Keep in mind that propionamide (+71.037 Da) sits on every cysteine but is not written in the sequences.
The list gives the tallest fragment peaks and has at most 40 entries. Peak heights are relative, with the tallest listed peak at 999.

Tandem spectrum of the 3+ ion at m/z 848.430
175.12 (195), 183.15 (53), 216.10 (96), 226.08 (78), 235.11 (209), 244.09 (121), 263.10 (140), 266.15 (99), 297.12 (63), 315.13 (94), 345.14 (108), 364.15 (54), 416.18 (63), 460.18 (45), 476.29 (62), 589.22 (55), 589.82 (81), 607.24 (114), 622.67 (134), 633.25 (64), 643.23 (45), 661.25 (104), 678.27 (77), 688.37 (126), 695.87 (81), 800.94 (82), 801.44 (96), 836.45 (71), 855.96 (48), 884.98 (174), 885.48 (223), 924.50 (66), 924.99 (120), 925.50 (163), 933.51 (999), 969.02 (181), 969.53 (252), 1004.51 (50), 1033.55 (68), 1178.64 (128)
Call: DFTNEAPPAPLPDASASPLSPHRR (prob. 0.90)
Modifications: none
Formula: C111H171N33O36
Matched intensity: 90%
Bond coverage: 11 of 23
Source protein: Myosin phosphatase Rho-interacting protein (MPRIP, Q6WCQ1)
Residues: 346-369
Precursor neutral mass: 2542.268 Da
Peak assignments: {"175.12": "y1", "216.10": "int TN", "226.08": "int NE-H2O", "235.11": "a2", "244.09": "int NE", "263.10": "b2", "266.15": "int APP", "297.12": "int NEA-H2O", "315.13": "int NEA", "345.14": "int TNE", "364.15": "b3", "416.18": "int TNEA", "460.18": "b4-H2O", "476.29": "int PPAPL", "589.22": "b5-H2O", "589.82": "y11(2+)", "607.24": "b5", "661.25": "b6-NH3", "678.27": "b6", "695.87": "y13(2+)", "800.94": "y15(2+)", "801.44": "y15(2+) isotope", "836.45": "y16(2+)", "884.98": "y17(2+)", "885.48": "y17(2+) isotope", "924.50": "y18-H2O(2+)", "924.99": "y18-NH3(2+)", "925.50": "y18-NH3(2+) isotope", "933.51": "y18(2+)", "969.02": "y19(2+)", "969.53": "y19(2+) isotope", "1033.55": "y20(2+)", "1178.64": "y11"}

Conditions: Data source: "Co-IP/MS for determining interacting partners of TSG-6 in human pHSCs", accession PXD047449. The sample originates from Homo sapiens. Conditions of this sample: material: primary hepatic stellate cells; treatment: vehicle (PBS); time: 1 h; extract: anti-His tag co-immunoprecipitation. Protease: trypsin. These are HCD spectra acquired on Orbitrap Fusion.